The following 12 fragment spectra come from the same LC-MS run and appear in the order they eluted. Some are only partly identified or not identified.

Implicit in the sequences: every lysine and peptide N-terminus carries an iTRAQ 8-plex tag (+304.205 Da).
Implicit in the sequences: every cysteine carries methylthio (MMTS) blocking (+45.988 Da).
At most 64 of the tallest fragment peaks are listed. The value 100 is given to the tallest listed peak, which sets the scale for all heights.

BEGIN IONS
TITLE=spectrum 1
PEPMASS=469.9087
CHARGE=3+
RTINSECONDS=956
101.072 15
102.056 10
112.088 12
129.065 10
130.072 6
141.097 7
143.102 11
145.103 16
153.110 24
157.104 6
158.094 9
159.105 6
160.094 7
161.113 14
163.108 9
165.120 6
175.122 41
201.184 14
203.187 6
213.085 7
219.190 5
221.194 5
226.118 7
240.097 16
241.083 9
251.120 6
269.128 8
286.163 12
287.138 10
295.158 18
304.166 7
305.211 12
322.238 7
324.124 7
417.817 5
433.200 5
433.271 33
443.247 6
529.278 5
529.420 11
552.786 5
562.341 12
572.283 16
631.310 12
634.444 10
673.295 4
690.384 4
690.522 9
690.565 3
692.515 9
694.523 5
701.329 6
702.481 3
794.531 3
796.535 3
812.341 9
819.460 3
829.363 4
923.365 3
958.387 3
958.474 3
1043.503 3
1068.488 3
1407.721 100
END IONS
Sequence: QEQEERER
Probability: 0.75
Other possibilities: other (confidence 0.25)
Fragment ions: y1 at 175.12; y2 at 304.17; y4^2+ at 295.16; b1 at 433.27; b3 at 690.38; b6^2+ at 552.79; y1-17 at 158.09; y2-17 at 287.14; y3-17 at 443.25; y4-17 at 572.28; y5-17 at 701.33; y6-17 at 829.36; parent at 1407.72; immonium Q at 101.07; immonium E at 102.06; immonium R-17 at 112.09

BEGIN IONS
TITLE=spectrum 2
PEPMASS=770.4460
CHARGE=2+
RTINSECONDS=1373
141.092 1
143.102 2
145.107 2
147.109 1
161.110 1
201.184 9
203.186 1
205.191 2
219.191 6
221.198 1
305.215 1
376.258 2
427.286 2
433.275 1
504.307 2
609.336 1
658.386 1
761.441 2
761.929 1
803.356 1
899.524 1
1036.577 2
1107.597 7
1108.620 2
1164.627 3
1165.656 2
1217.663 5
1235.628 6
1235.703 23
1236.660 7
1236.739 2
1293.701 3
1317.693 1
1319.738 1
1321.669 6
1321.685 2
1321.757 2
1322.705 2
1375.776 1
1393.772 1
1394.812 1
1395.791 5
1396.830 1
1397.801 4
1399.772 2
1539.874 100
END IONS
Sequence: AQPSNRMK
Probability: 0.25
Other possibilities: other (confidence 0.75)
Fragment ions: y6 at 1036.58; y7 at 1164.63; b2 at 504.31; parent-18^2+ at 761.44; parent-17^2+ at 761.93; whole tag at 305.22

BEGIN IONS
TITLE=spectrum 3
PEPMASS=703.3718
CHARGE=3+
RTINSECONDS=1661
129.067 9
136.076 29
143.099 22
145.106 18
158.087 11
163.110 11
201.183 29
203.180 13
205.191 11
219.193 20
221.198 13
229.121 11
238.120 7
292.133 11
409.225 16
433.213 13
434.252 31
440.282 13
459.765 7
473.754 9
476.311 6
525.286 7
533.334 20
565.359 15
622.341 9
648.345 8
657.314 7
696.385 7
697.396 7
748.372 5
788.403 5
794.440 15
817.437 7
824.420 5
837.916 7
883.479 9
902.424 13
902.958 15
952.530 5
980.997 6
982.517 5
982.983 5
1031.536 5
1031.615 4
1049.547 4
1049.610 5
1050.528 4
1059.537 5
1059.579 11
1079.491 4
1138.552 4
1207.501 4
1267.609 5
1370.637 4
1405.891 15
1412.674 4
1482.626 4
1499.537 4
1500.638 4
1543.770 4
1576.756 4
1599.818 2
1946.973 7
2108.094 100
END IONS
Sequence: GRSPDELPSAGGDGGK
Probability: 0.90
Molecular formula: C74[13C]14H146N26[15N]2O31
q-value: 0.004
Protein: Protein diaphanous homolog 1 (DIAPH1, O60610)
Fragment ions: y3 at 565.36; y6 at 794.44; y9 at 1049.55; y9^2+ at 525.29; b5 at 817.44; b5^2+ at 409.23; b6^2+ at 473.75; b7 at 1059.58; b9^2+ at 622.34; b13 at 1543.77; y9-18 at 1031.54

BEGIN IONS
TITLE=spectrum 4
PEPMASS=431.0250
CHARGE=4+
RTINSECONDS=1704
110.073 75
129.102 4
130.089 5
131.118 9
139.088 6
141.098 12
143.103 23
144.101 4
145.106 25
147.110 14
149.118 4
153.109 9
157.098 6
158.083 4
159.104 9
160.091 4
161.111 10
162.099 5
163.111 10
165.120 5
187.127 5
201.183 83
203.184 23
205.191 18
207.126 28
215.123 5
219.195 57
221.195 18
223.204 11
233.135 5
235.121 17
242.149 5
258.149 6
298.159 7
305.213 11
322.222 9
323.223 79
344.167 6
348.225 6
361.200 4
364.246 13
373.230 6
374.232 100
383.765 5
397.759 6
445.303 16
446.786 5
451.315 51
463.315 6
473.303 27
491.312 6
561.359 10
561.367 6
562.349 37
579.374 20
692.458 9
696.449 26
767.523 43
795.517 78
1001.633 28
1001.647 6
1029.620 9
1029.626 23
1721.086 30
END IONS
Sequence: no confident match

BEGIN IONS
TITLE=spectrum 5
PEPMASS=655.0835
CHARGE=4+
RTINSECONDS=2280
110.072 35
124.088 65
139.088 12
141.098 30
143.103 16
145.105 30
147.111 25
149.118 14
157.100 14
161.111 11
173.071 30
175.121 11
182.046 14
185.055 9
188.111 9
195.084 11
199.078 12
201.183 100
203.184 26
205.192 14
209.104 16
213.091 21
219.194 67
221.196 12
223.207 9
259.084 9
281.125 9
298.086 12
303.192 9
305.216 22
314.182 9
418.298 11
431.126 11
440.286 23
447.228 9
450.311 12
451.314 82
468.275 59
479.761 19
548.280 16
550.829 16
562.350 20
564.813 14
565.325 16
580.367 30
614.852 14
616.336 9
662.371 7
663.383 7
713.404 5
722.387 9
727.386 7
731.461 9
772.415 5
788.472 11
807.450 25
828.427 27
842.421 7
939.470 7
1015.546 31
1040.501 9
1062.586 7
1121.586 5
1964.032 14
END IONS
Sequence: no confident match

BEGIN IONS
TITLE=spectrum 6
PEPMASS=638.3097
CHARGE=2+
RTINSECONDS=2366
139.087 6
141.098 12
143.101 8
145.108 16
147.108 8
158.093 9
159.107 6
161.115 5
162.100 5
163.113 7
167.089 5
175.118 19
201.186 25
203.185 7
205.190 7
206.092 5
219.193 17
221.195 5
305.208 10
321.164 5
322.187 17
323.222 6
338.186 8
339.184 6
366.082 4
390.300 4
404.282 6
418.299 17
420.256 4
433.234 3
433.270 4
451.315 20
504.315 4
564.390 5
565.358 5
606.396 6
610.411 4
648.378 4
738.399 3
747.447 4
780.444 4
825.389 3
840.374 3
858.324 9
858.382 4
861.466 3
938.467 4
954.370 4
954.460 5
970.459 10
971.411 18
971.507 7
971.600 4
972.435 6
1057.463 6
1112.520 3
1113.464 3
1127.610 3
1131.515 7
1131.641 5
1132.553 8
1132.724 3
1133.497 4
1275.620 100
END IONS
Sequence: LGNSCEFR
Probability: 0.55
Other possibilities: other (confidence 0.45)
Fragment ions: y1 at 175.12; y2 at 322.19; y7 at 858.32; b1 at 418.30; b5 at 825.39; y1-17 at 158.09; a1 at 390.30

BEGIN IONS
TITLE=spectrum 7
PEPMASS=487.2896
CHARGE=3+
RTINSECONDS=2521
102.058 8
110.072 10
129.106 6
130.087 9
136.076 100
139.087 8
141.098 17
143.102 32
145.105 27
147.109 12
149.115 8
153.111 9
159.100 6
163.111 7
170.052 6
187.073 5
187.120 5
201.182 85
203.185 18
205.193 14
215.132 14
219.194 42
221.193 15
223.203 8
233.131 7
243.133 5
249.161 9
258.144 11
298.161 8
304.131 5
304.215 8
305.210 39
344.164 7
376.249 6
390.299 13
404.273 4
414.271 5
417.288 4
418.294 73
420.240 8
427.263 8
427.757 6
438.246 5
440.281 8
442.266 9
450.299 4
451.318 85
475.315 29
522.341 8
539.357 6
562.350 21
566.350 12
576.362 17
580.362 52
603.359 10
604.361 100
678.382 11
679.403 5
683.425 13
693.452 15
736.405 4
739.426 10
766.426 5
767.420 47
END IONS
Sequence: IGEYLEK
Probability: 0.90
Molecular formula: C53[13C]14H110N14[15N]2O19
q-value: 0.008
Protein: Cullin-associated NEDD8-dissociated protein 1 (CAND1, Q86VP6)
Fragment ions: y1 at 451.32; y2 at 580.36; y3 at 693.45; b1 at 418.29; b2 at 475.32; b3 at 604.36; b4 at 767.42; y2-18 at 562.35; y4-17^2+ at 420.24; a1 at 390.30; a3 at 576.36; a4 at 739.43; int. GE at 187.07; int. LE at 243.13; immonium Y at 136.08; whole tag at 305.21

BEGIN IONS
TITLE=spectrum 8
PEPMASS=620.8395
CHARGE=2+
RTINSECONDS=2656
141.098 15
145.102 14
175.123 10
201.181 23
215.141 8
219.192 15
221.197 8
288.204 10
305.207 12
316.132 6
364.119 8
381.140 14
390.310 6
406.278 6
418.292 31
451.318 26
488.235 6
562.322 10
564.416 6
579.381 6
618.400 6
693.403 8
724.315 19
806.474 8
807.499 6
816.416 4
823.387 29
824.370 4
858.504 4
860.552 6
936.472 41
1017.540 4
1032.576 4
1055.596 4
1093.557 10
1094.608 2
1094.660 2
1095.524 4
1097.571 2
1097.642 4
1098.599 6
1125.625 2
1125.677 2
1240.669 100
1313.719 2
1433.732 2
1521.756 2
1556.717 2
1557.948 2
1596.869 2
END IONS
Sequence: LVTIECGR
Probability: 0.45
Other possibilities: other (confidence 0.55)
Fragment ions: y1 at 175.12; y3 at 381.14; y6 at 724.32; y7 at 823.39; b1 at 418.29; b5 at 860.55; y3-17 at 364.12; a1 at 390.31

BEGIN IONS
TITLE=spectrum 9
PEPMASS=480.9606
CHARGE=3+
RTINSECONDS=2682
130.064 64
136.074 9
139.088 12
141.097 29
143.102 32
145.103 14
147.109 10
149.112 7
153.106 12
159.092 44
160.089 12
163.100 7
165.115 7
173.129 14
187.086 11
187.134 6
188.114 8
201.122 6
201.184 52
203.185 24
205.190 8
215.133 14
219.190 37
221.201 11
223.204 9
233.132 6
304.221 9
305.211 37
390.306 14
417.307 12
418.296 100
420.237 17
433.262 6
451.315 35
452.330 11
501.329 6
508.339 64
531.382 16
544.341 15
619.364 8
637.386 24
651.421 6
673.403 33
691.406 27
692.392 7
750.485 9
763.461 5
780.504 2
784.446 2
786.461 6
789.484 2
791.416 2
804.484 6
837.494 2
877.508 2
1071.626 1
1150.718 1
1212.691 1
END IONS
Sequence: IWSLEGK
Probability: 0.90
Molecular formula: C53[13C]14H109N15[15N]2O17
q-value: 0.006
Protein: Ribosome biogenesis protein WDR12 (WDR12, Q9GZL7)
Fragment ions: y1 at 451.32; y2 at 508.34; y3 at 637.39; y5 at 837.49; b1 at 418.30; b3 at 691.41; b4 at 804.48; y3-18 at 619.36; b3-18 at 673.40; a1 at 390.31; immonium W at 159.09; whole tag at 305.21

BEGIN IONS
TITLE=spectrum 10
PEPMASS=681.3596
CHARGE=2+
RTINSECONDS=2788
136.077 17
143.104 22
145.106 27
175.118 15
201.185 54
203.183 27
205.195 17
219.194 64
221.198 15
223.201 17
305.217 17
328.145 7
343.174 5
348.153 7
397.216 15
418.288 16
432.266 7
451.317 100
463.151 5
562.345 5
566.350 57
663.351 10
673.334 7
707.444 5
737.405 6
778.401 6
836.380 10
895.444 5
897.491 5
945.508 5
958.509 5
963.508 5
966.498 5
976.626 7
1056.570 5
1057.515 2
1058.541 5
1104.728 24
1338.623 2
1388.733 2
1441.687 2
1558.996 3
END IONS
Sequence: no peptide assigned

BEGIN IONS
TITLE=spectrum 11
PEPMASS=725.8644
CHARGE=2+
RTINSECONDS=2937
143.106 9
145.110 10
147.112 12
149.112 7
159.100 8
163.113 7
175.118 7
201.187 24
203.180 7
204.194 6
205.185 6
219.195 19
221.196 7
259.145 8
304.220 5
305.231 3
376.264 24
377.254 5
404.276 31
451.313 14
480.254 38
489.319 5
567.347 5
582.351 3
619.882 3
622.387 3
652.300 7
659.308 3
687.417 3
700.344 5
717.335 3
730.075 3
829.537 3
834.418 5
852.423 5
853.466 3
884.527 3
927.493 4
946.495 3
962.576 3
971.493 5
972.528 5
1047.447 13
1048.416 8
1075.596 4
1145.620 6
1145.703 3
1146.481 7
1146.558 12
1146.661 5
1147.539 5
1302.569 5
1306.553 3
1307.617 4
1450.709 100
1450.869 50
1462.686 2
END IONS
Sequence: VCFVGDGFTR
Probability: 0.55
Other possibilities: other (confidence 0.45)
Fragment ions: y1 at 175.12; y4 at 480.25; y6 at 652.30; y9 at 1047.45; b1 at 404.28; b3 at 700.34; parent-17^2+ at 717.34; parent at 1450.71

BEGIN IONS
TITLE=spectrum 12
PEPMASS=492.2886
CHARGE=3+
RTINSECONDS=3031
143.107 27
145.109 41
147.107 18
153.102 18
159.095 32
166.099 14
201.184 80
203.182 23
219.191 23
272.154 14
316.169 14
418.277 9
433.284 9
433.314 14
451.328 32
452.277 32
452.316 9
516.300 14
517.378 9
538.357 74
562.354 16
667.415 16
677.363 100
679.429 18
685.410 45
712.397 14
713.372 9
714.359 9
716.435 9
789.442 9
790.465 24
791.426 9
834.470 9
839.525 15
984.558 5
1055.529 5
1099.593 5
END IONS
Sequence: WADIFSK
Probability: 0.50
Other possibilities: other (confidence 0.50)
Fragment ions: y2 at 538.36; y3 at 685.41; y6 at 984.56; b3 at 677.36; y3-18 at 667.42; immonium W at 159.10

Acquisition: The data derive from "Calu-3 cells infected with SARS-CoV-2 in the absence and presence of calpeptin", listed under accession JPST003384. Sample origin: Homo sapiens. The enzyme used for digestion was trypsin. Analysis was carried out on TripleTOF 5600.